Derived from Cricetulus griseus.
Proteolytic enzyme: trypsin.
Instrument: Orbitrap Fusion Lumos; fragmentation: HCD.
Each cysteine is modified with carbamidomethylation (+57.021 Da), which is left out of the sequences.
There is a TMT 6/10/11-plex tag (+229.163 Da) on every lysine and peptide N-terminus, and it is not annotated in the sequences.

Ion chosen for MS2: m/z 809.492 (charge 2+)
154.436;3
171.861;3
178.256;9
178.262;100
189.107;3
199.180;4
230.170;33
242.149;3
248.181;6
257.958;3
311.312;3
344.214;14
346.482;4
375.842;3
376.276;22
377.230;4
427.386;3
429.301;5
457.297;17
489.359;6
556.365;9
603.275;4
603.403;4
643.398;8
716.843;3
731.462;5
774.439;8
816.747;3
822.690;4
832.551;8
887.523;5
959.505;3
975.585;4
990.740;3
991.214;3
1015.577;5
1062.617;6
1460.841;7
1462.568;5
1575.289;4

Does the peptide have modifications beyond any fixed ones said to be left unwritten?
No modification to report.

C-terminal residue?
K = lysine.

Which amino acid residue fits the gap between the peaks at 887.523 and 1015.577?
A gap of 128.054 fits glutamine (Q), residue mass 128.059.

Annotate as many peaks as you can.
230.170 [whole tag]; 344.214 [b1]; 376.276 [y1]; 429.301 [a2]; 457.297 [b2]; 489.359 [y2]; 556.365 [b3]; 603.403 [y3]; 643.398 [b4]; 731.462 [y4]; 774.439 [b5]; 887.523 [b6]; 975.585 [y6]; 1015.577 [b7]; 1062.617 [y7]

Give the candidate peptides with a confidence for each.
NLVSMIQNLK (confident)

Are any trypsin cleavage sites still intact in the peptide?
None.

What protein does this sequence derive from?
Receptor-type tyrosine-protein phosphatase C (Ptprc, A0A9J7GZK0), residues 1065 to 1074 (other genes whose proteins hold it: 2).

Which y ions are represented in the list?
y1, y2, y3, y4, y6 and y7.

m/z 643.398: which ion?
The peak at m/z 643.398 is b4: the first 4 residues (NLVS), charge 1+.